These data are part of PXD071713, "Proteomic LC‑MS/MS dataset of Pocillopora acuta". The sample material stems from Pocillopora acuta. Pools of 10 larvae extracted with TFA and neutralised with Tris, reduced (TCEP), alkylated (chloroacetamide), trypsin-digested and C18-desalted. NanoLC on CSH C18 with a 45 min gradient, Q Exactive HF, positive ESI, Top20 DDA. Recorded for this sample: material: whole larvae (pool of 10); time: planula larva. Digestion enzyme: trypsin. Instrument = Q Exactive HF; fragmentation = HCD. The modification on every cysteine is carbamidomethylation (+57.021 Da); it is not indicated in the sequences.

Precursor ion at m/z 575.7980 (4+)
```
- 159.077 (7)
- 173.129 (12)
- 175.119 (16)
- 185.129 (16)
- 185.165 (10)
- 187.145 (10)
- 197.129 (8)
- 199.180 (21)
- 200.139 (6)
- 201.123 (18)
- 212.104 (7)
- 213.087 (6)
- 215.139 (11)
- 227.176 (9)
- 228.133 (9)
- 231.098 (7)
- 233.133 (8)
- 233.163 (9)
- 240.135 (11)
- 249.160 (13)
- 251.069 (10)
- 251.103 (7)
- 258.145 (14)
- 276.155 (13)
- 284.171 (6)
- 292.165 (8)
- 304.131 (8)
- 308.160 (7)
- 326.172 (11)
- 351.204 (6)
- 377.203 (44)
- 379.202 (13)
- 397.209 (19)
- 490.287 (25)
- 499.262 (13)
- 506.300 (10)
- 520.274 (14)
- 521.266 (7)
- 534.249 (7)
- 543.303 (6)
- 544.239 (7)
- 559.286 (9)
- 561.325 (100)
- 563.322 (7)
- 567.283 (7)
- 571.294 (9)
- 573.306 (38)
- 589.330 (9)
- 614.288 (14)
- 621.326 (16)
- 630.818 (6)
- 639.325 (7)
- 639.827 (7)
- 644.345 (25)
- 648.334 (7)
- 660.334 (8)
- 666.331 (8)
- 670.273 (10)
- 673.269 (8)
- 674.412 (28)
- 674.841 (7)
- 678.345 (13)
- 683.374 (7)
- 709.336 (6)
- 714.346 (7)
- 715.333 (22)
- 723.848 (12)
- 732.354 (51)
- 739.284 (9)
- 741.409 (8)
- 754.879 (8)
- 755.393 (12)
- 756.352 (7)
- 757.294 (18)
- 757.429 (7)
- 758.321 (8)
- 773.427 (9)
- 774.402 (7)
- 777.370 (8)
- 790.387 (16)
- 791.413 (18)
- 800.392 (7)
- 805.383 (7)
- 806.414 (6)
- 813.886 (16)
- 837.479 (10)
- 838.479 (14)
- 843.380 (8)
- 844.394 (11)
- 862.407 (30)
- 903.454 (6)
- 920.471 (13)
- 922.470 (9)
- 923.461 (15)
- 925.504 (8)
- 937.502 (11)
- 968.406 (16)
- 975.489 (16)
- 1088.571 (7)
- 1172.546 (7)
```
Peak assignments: 561.33 is y5, 732.35 is b13 2+, 377.20 is y3, 674.41 is y6, 490.29 is y4, 813.89 is b14 2+, 621.33 is b5, 258.15 is y2-H2O, 920.47 is b8, 678.35 is b6, 276.16 is y2, 723.85 is b13-NH3 2+, 837.48 is y7, 506.30 is b4, 773.43 is b7-H2O, 571.29 is p-H2O 4+, 292.17 is b2, 666.33 is b12-NH3 2+, 660.33 is b6-H2O, 639.83 is b11 2+ M+1, 674.84 is b12 2+, 639.33 is b11 2+, 774.40 is b7-NH3, 903.45 is b8-NH3
Potential peptides:
- KYTIDGLEKDNADYIAITEK: secure, 99%
PTMs: none | Elemental formula: C102H162N24O36 | Monoisotopic mass: 2299.1584 Da | Mass error: +2.0 ppm | Share of listed intensity explained: 35% | Protein: Uncharacterized protein (pdam_00001018, A0A3M6T619) | Precursor neutral mass: 2299.163 Da | Residues whose order the peaks leave open: K1-Y2, T3-I4, L7-E8, K9-N11, E19-K20